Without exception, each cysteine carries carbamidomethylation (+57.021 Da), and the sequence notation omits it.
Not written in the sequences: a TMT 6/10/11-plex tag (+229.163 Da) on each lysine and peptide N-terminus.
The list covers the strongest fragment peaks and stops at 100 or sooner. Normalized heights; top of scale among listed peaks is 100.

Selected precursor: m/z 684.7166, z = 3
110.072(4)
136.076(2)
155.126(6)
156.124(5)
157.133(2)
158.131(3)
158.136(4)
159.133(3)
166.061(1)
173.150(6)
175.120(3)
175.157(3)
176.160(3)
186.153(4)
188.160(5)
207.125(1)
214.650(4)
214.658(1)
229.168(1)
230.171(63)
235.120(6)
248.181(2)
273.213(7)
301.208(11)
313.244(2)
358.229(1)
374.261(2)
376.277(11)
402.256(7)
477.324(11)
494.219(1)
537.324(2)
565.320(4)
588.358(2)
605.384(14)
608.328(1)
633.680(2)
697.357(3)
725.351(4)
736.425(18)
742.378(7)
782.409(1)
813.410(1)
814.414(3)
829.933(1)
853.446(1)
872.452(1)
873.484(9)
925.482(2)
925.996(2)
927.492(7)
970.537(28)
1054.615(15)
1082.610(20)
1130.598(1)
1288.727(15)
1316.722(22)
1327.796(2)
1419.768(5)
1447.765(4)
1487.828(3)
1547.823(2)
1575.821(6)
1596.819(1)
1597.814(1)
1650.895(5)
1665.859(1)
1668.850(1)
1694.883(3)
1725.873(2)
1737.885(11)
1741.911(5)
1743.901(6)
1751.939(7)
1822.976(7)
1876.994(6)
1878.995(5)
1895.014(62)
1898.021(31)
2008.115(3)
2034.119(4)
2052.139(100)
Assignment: ATYCKPHMQTK (prob. 99%)
Modifications: only the fixed ones | Share of listed intensity explained: 63% | Source protein: Zinc finger MYM-type protein 2 (ZMYM2, Q9UBW7) | Organism: Homo sapiens | Neutral mass: 2051.128 Da
Peak identities:
110.07: H immonium
136.08: Y immonium
230.17: cleaved tag
273.21: a1
301.21: b1
374.26: a2
376.28: y1
402.26: b2
477.32: y2
494.22: int PHMQ
537.32: a3
565.32: b3
588.36: y3-NH3
605.38: y3
697.36: a4
725.35: b4
736.43: y4
782.41: int TYCK
829.93: b10-H2O^2+
873.48: y5
970.54: y6
1054.62: a5
1082.61: b5
1288.73: a7
1316.72: b7
1327.80: y7
1419.77: a8
1447.77: b8
1487.83: y8
1547.82: a9
1575.82: b9
1650.90: y9
1751.94: y10
2052.14: p

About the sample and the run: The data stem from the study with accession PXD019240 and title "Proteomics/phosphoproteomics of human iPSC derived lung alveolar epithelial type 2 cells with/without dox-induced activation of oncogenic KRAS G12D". The sample comes from Homo sapiens. Enzyme: trypsin. Instrument | Q Exactive HF-X. Note that fragments of known charge are reported as if singly charged.